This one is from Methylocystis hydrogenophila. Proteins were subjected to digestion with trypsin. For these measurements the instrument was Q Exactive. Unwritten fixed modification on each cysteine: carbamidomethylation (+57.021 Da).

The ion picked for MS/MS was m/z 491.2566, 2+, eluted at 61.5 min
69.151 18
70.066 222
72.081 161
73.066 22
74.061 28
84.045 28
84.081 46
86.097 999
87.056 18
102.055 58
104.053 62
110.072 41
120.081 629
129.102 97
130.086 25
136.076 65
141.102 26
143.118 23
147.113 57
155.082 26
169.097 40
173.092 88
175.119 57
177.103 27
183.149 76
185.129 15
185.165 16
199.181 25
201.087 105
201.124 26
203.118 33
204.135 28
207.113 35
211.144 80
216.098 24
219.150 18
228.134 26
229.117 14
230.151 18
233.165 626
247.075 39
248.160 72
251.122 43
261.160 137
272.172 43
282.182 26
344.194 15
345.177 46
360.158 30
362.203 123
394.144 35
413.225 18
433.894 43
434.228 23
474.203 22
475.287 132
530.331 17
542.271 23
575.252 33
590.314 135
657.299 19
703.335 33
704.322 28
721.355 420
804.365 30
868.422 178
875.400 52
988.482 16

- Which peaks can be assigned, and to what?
  147.113 → y1
248.160 → y2
362.203 → y3
475.287 → y4
590.314 → y5
721.355 → y6
868.422 → y7
261.160 → b2
129.102 → y1-H2O
130.086 → y1-NH3
230.151 → y2-H2O
344.194 → y3-H2O
345.177 → y3-NH3
704.322 → y6-NH3
233.165 → a2
201.124 → int DI-CO
216.098 → int NT
228.134 → int IN
229.117 → int DI
247.075 → int MD
360.158 → int MDI
394.144 → int FMD
474.203 → int MDIN
74.061 → Imm-T
84.081 → Imm-K-NH3
86.097 → Imm-L/I
87.056 → Imm-N
104.053 → Imm-M
120.081 → Imm-F

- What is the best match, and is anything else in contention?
  LFMDINTK (prob. 0.99)
Likely interfering peptide: AEAPLIAFDETHR (3+), giving y1 175.119, b2 201.087, y3 413.225, y4 542.271, y5 657.299, y6 804.365, y7 875.400, y8 988.482